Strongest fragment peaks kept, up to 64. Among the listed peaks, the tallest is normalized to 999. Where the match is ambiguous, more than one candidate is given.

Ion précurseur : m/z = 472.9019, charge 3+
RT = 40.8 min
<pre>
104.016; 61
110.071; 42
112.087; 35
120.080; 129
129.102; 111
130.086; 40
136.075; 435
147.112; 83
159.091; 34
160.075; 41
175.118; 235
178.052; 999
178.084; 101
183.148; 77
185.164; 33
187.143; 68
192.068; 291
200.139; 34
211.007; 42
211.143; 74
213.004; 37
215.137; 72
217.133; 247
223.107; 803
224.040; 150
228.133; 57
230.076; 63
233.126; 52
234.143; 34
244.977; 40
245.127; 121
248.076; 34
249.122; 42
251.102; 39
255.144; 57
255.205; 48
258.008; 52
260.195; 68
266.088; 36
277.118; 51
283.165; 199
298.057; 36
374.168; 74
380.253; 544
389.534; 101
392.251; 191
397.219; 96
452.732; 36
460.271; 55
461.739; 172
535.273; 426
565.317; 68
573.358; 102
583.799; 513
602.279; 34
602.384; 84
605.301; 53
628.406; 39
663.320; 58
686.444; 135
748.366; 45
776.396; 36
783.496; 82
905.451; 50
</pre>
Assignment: SYPFEIDSFRR (0.99)
Precursor mass error: +0.4 ppm
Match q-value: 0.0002
Precursor neutral mass: 1415.684 Da
Order taken from the database: S1-Y2, I6-D7, S8-R10
Marked peaks:
* 175.118 = y1
* 565.317 = y4
* 283.165 = y4++
* 397.219 = y6++
* 461.739 = y7++
* 535.273 = y8++
* 583.799 = y9++
* 389.534 = y9+++
* 251.102 = b2
* 663.320 = y5-NH3
* 776.396 = y6-NH3
* 905.451 = y7-NH3
* 452.732 = y7-H2O++
* 223.107 = a2
* 374.168 = internal PFE
* 602.279 = internal PFEID
* 112.087 = imm. R-NH3
* 120.080 = imm. F
* 136.075 = imm. Y

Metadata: Proteins were subjected to digestion with trypsin. Recorded on Q Exactive HF.